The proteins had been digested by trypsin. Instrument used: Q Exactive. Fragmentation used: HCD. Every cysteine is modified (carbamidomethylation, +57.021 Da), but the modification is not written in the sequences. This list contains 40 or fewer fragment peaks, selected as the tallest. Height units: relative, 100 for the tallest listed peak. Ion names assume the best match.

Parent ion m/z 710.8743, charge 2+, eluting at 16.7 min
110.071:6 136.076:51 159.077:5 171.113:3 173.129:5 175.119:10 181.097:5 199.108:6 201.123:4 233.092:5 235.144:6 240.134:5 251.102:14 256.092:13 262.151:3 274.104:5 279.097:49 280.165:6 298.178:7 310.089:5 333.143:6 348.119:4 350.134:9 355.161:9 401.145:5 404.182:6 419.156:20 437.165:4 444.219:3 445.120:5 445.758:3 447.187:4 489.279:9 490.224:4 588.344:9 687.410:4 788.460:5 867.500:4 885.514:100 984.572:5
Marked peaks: 136.076 = immonium Y, 159.077 = internal AS, 171.113 = internal AV, 173.129 = internal TV-CO, 175.119 = y1, 181.097 = internal PT-H2O, 199.108 = internal PT, 201.123 = internal TV, 251.102 = a2, 256.092 = internal DAS-H2O, 262.151 = y2, 274.104 = internal DAS, 279.097 = b2, 350.134 = b3, 419.156 = b4-H2O, 437.165 = b4, 489.279 = y5, 588.344 = y6, 687.410 = y7, 788.460 = y8, 867.500 = y9-H2O, 885.514 = y9, 984.572 = y10
First choice: YDASVPTVVGAVSR
Match confidence: 99%
Other candidates: none close
Elemental formula: C62H101N17O21
Cleavages seen: 10 of 13
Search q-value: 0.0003
Precursor neutral mass: 1419.734 Da
Order taken from the database: Y1-D2, G10-V12